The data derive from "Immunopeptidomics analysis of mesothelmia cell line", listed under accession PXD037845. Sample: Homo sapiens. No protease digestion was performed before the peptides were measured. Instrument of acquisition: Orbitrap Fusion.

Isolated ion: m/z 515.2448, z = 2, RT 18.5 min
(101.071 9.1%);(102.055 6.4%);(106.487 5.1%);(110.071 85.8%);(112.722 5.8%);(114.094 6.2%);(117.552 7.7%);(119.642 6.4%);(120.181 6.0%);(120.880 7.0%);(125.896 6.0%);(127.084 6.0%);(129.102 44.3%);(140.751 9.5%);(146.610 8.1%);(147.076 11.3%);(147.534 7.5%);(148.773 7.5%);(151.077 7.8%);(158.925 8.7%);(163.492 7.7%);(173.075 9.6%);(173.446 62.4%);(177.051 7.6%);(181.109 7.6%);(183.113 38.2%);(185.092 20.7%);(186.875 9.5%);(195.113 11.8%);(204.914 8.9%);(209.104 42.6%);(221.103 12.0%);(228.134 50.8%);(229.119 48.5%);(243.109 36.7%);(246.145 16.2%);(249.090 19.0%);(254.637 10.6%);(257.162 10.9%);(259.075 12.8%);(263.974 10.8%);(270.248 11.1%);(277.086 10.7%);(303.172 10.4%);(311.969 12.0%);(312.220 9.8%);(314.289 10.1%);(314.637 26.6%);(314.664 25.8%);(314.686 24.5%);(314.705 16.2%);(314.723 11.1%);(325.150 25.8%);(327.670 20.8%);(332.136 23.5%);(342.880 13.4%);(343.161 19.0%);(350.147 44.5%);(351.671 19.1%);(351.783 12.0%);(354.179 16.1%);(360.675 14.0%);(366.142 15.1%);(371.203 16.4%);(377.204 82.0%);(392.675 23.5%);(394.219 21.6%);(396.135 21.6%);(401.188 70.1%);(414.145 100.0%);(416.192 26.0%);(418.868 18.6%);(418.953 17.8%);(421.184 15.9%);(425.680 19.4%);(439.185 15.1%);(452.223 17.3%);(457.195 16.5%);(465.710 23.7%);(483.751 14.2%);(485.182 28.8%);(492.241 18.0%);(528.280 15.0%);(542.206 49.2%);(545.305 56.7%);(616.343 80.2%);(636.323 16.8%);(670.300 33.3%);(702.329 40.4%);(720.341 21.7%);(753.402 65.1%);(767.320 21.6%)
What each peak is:
ion	m/z
b3	414.145
Imm-H	110.071
y7++	377.204
y6	616.343
y7	753.402
y5	545.305
y2-H2O	228.134
b5	542.206
y2-NH3	229.119
b3-CH4SO	350.147
b6	670.300
b4	485.182
b7++	392.675
b7-CH4SO	720.341
int(HAGK)	394.219
b3-H2O	396.135
b7-NH3	767.320
y3-NH3	343.161
a2	249.090
int(KNQ)	371.203
y2	246.145
b4-CH4SO	421.184
y5-NH3	528.280
b2-H2O	259.075
int(AGK)	257.162
b2	277.086
Imm-Q	101.071
Imm-E	102.055
Match: M[Oxidation]EHAGKNQV (prob. 0.99)
PTMs: oxidation on M1 | Theoretical neutral mass: 1028.4709 Da | Cleavages seen: 6 of 8 | Protein: U5 small nuclear ribonucleoprotein 200 kDa helicase (SNRNP200, O75643) | Position in protein: 713-721 | Organism: Homo sapiens | Neutral mass: 1028.475 Da | Stretches of unproven order: M1-E2, Q8-V9